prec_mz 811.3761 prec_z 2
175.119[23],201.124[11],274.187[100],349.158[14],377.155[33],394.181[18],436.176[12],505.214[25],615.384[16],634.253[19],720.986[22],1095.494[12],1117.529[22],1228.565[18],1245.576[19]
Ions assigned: y1 (175.12), y2 (274.19), a3 (349.16), b3 (377.16), internal-QHQ (394.18), b4 (505.21), y5 (615.38), b5 (634.25), y9 (1117.53), y10-NH3 (1228.57), y10 (1245.58)
Putative IDs:
  [-17.0265]-QQHQEEEDILDVR, 99%
Modifications: cyclisation to pyroglutamate on the N-terminus
Molecular formula: C67H104N20O27
Error: -0.2 ppm
Matched intensity: 85%
Bonds covered: 6 of 12
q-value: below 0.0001
Protein match: G patch domain-containing protein 4 (GPATCH4, Q5T3I0)
Taxon: Homo sapiens
Neutral mass: 1620.738 Da
Residues whose order the peaks leave open: Q1-H3, E6-D8, I9-D11

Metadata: Sample source (organism): Homo sapiens. Recorded for this sample: material: cells; extract: streptavidin pull-down of biotinylated proteins. Digestion enzyme: trypsin. Acquisition was done on Q Exactive HF. Peaks come from MaxQuant's processed lists, in which most multiply charged fragments are given as 1+.